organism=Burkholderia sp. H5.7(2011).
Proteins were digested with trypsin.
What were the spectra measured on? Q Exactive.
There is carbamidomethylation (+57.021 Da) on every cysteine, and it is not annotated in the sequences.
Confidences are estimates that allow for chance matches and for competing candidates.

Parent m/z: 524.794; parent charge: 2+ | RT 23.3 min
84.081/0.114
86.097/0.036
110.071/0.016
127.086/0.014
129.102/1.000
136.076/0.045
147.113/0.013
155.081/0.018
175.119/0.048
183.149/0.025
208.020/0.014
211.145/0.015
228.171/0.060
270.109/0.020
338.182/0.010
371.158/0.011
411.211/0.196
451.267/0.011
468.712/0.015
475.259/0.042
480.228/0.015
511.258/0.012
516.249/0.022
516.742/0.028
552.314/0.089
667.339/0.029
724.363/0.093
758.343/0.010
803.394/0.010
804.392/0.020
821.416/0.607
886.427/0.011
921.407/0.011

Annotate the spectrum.
175.119 [y1], 338.182 [y2], 451.267 [y3], 552.314 [y4], 667.339 [y5], 724.363 [y6], 821.416 [y7], 411.211 [y7++], 475.259 [y8++], 228.171 [b2], 804.392 [y7-NH3], 211.145 [b2-NH3], 127.086 [PG-CO internal], 155.081 [PG internal], 270.109 [PGD internal], 371.158 [PGDT internal], 84.081 [imm. K-NH3], 86.097 [imm. L/I], 136.076 [imm. Y]

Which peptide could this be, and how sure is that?
- VKPGDTLYR (very strong, 99%)

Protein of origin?
LysM peptidoglycan-binding domain-containing protein (C5615_24665, A0A2S8IJT7, Burkholderia cepacia), residues 73 to 81 (other genes whose proteins hold it: 18).

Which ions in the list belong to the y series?
y1, y2, y3, y4, y5, y6, y7 and y8.

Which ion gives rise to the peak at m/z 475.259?
You are looking at y8++ at m/z 475.259, which corresponds to the last 8 residues (KPGDTLYR), charge 2+.

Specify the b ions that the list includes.
b2.